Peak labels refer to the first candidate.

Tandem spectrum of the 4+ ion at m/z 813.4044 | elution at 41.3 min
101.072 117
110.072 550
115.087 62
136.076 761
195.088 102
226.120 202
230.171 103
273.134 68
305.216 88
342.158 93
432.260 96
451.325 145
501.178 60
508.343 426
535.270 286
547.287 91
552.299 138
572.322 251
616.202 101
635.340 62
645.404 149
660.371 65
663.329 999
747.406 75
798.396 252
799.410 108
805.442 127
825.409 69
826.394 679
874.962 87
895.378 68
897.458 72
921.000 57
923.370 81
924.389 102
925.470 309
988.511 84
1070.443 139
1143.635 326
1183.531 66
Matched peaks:
mz,ion
451.325,y1 +K[+304.2071]
508.343,y2 +G
645.404,y3 +H
805.442,y4 +C[+57.0215]
1143.635,y7 +PLQ
572.322,y7 2+
535.270,b2 +[+304.2071]-DD
663.329,b3 +Q
826.394,b4 +Y
925.470,b5 +V
635.340,a3
798.396,a4
195.088,GH internal
226.120,PQ internal
342.158,GHF internal
501.178,PQC[+57.0215]D internal
101.072,imm Q
110.072,imm H
136.076,imm Y
305.216,whole tag
Best hit: [+304.2071]-DDQYVPQC[+57.0215]DDLGHFIPLQC[+57.0215]HGK[+304.2071] - good
Calculated monoisotopic mass: 3249.5832 Da
Error: +1.6 ppm
Intensity explained: 78%
Bonds covered: 9 of 21
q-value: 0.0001
Neutral mass: 3249.588 Da
Residues the ladder does not order: D1-D2, P6-I15, P16-Q18

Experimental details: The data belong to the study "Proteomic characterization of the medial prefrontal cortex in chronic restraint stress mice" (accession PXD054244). The sample under study is from Mus musculus. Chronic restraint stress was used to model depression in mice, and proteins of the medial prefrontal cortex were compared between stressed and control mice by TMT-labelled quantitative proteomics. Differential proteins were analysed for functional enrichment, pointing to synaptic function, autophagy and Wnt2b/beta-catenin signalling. The digest was prepared with trypsin. Which instrument? Orbitrap Fusion Lumos.